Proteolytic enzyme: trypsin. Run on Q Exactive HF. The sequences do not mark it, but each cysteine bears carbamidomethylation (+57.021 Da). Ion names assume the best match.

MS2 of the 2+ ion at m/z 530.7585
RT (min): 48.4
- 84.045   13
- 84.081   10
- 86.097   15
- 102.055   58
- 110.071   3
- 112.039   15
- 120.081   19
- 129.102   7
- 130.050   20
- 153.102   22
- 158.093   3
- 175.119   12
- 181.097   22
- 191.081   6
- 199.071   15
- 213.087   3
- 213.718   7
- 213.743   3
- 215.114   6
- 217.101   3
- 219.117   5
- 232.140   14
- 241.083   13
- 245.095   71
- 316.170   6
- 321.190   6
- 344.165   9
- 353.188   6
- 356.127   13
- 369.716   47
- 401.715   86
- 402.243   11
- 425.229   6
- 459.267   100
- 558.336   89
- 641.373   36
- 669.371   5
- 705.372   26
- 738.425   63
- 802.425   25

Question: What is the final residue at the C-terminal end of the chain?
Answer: R, that is, arginine.

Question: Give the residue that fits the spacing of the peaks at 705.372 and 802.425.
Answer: Gap: 97.053 | Match: proline (P) | Residue mass: 97.053

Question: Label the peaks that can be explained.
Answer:
ion	m/z
imm. E-H2O	84.045
imm. L/I	86.097
a1+	102.055
b1+	130.050
y1-NH3+	158.093
y1+	175.119
y2-NH3+	215.114
internal PM(ox)-CO	217.101
y2+	232.140
b2-H2O+	241.083
internal PM(ox)	245.095
y7-CH4SO++	321.190
internal PM(ox)V	344.165
y7++	353.188
y8-CH4SO++	369.716
y8++	401.715
y4+	402.243
y5+	459.267
y6+	558.336
y7-CH4SO+	641.373
y7+	705.372
y8-CH4SO+	738.425
y8+	802.425

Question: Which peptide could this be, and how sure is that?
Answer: (ac)-SEPM(ox)VGGLGR [almost certain]

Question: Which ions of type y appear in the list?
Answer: y1, y2, y4, y5, y6, y7 and y8.